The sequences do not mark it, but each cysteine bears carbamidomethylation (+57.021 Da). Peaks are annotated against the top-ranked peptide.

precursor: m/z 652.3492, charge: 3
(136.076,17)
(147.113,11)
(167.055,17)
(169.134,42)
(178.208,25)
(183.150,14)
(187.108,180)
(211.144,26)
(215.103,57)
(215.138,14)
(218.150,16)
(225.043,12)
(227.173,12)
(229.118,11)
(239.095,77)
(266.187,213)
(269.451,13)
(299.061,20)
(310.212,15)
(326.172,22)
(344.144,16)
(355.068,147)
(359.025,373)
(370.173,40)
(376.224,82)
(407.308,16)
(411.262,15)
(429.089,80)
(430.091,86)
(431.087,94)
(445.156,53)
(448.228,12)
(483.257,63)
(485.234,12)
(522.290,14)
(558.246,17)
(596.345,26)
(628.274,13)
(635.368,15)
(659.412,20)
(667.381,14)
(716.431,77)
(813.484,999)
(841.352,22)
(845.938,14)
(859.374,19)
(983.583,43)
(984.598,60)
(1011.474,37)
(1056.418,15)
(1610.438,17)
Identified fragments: y1 147.113 | y2 218.150 | y6 659.412 | y7 716.431 | y8 813.484 | y10 983.583 | b2 215.103 | b4 445.156 | b5 558.246 | b8 859.374 | b8-18 841.352 | b10-18 1011.474 | a2 187.108 | internal LP-28 183.150 | internal LP 211.144 | internal DI 229.118 | internal DDI 344.144 | internal PGSQ 370.173 | internal PGSQI 483.257 | internal PGSQIL 596.345
Best candidate: DVDDIATELGLPGSQILAK
Assignment confidence: 0.99
Competing matches: none in contention
Precursor mass error: -0.1 ppm
Explained intensity: 53%
Cleavages seen: 10 of 18
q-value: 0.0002
Organism: Trichoplusia ni

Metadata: The study's record names Spodoptera frugiperda and Trichoplusia ni. Sample details: strain: High Five; material: cells; extract: tryptic peptides, high pH reversed-phase prefractionated; method: MaxQuant Andromeda peak list, HCD FTMS. The proteins were cleaved with trypsin. Note that fragments of known charge are reported as if singly charged.